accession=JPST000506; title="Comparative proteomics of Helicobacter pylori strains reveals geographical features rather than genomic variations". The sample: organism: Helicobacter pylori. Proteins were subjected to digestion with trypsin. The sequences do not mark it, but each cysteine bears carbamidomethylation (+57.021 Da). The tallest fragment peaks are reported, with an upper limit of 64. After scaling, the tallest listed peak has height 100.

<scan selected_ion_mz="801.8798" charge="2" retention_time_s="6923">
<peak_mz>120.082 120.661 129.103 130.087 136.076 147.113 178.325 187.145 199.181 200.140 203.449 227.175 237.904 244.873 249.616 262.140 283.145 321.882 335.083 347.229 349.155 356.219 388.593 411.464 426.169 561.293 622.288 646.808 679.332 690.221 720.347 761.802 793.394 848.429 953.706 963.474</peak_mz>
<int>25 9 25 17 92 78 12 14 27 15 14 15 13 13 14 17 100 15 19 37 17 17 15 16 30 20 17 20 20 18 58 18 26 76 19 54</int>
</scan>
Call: YFDTLDKDEESLK [0.99]
Modifications: none
Precursor error: -0.6 ppm
Matched intensity: 62%
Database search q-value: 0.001
Neutral mass: 1601.745 Da
Fragment ions: 283.145: a2, 136.076: imm(Y), 147.113: y1, 848.429: y7, 720.347: y6, 963.474: y8, 347.229: y3, 426.169: b3, 120.082: imm(F), 129.103: y1-H2O, 646.808: y11^2, 622.288: b5-H2O, 130.087: y1-NH3